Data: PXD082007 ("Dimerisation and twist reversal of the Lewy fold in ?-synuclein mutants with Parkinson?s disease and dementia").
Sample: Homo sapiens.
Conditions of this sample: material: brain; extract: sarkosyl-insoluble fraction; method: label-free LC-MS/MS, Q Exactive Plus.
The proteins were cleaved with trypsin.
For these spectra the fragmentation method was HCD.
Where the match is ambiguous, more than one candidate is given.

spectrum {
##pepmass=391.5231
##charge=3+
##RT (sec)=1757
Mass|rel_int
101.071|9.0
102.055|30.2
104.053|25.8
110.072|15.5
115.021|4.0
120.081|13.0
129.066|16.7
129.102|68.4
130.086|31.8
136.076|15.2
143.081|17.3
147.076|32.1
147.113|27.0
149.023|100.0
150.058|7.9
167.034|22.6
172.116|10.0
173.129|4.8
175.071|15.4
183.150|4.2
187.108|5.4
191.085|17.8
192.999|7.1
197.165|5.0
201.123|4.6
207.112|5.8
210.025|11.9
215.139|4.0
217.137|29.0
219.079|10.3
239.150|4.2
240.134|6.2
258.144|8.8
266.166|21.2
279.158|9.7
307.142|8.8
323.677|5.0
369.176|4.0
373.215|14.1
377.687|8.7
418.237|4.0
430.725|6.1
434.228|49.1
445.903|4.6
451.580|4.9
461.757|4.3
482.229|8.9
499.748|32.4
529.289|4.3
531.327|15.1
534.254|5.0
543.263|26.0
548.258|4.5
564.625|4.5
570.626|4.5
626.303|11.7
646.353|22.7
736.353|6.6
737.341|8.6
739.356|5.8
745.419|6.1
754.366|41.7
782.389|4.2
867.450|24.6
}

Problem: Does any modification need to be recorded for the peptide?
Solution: Affirmative: carbamidomethylation on C8.

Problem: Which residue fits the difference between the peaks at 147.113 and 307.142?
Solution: The distance between the peaks is 160.029, which fits the residue mass of cysteine (C) with carbamidomethylation, 160.031.

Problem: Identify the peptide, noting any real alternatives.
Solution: SSMIQRYC[+57.0215]K
Conf.: 99%
Next best: none found

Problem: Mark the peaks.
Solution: 101.07 (Q immonium), 104.05 (M immonium), 129.10 (y1-H2O), 130.09 (y1-NH3), 136.08 (Y immonium), 147.08 (a2), 147.11 (y1), 175.07 (b2), 307.14 (y2), 369.18 (y5-NH3++), 377.69 (y5++), 434.23 (y6++), 499.75 (y7++), 529.29 (MIQR internal), 534.25 (y8-H2O++), 543.26 (y8++), 626.30 (y4), 737.34 (y5-NH3), 754.37 (y5), 867.45 (y6)

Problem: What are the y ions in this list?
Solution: y1, y2, y4, y5, y6, y7 and y8.

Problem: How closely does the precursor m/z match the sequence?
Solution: The m/z should be 391.5232 in theory, so the error is -0.3 ppm.

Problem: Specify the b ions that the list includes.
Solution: b2.

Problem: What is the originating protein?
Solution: Ras-related protein Rab-23 (RAB23, Q9ULC3), residues 23 to 31.